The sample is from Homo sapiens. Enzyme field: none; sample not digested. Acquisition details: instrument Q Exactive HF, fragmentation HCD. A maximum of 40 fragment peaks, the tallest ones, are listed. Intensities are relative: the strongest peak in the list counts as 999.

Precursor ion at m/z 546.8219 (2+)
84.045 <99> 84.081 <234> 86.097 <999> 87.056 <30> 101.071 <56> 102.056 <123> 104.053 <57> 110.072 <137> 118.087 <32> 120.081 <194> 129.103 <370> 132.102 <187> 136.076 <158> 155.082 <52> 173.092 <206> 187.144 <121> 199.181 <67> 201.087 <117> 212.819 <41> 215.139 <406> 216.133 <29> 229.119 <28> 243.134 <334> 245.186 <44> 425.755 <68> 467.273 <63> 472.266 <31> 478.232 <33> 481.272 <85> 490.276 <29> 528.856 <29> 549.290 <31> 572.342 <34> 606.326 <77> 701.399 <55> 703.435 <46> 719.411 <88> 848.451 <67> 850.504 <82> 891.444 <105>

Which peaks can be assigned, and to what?
y1 +L	132.102
y2 +I	245.186
y6	703.435
y7 +F	850.504
y7²⁺	425.755
y8²⁺ +E	490.276
b2 +LE	243.134
b7	848.451
b8²⁺ +I	481.272
b8-H2O²⁺	472.266
a2	215.139
internal SK	216.133
internal FSKD	478.232
imm(E-H2O)	84.045
imm(K-NH3)	84.081
imm(L/I)	86.097
imm(E)	102.056
imm(F)	120.081

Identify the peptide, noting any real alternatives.
LEFSKDKIL
P(correct): 99%